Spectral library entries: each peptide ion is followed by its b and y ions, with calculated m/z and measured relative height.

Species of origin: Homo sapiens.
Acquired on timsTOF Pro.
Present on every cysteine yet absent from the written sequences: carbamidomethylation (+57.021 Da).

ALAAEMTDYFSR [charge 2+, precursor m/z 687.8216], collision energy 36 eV
256.166|9 b3+
572.283|100 y4+
687.310|59 y5+
788.357|29 y6+
919.398|49 y7+
1048.440|56 y8+
1119.478|38 y9+
1190.515|9 y10+

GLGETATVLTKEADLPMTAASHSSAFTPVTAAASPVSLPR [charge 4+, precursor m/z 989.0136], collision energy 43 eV
571.356|23 y5+
630.309|39 b7+
668.409|56 y6+
755.441|22 y7+
826.478|100 y8+
897.515|34 y9+
948.502|10 y19++
968.552|18 y10+
1069.600|24 y11+
1071.604|28 b11+
1168.668|5 y12+
1294.139|46 b26++
1344.663|41 b27++
1499.795|5 b15+

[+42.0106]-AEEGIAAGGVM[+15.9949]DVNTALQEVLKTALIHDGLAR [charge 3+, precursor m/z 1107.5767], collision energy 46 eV
372.140|36 b3+
429.162|100 b4+
533.804|48 y10++
542.246|65 b5+
613.283|31 b6+
668.347|24 y6+
684.320|42 b7+
741.341|26 b8+
798.363|32 b9+
897.431|11 b10+
1066.600|16 y10+
1212.649|34 y22++
1290.694|8 y24++
1319.205|20 y25++
1354.724|38 y26++
1390.242|23 y27++
1446.784|19 y28++

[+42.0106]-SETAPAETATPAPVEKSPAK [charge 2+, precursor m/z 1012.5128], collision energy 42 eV
315.203|17 y3+
360.140|43 b3+
402.235|28 y4+
431.177|100 b4+
528.230|38 b5+
530.330|23 y5+
599.267|49 b6+
659.372|52 y6+
728.310|43 b7+
829.357|29 b8+
855.493|43 y8+
900.395|28 b9+
1001.442|27 b10+
1023.583|31 y10+
1124.631|39 y11+
1195.668|23 y12+
1296.716|10 y13+
1425.758|30 y14+
1593.848|32 y16+

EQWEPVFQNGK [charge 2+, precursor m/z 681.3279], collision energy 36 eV
258.108|35 b2+
318.177|31 y3+
444.188|30 b3+
446.236|20 y4+
573.230|33 b4+
593.304|35 y5+
692.373|34 y6+
769.352|34 b6+
789.425|100 y7+
918.468|23 y8+
1044.479|4 b8+
1104.547|22 y9+

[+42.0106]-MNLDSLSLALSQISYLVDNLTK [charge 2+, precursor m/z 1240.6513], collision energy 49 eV
248.160|30 y2+
288.101|27 b2+
361.245|47 y3+
401.185|46 b3+
475.287|73 y4+
516.212|45 b4+
590.314|48 y5+
603.244|83 b5+
689.383|23 y6+
716.328|100 b6+
802.467|60 y7+
803.360|54 b7+
916.444|24 b8+
965.530|43 y8+
987.482|26 b9+
1052.562|33 y9+
1100.566|31 b10+
1165.646|25 y10+
1187.598|14 b11+
1293.705|25 y11+
1380.737|10 y12+
1428.740|24 b13+
1493.821|23 y13+
1564.858|10 y14+

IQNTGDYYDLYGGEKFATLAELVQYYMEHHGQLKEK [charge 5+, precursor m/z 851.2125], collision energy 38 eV
356.193|37 b3+
404.250|47 y3+
488.770|65 y8++
514.262|38 b5+
629.289|62 b6+
700.343|38 y11++
702.414|38 y6+
781.875|51 y12++
792.352|23 b7+
839.473|34 y7+
845.904|50 y13++
895.438|46 y14++
932.923|53 b16++
951.980|67 y15++
955.416|31 b8+
976.532|40 y8+
1016.501|100 y16++
1052.020|50 y17++
1070.443|16 b9+
1111.026|41 b20++
1175.547|36 b21++
1183.527|55 b10+
1453.729|54 y25++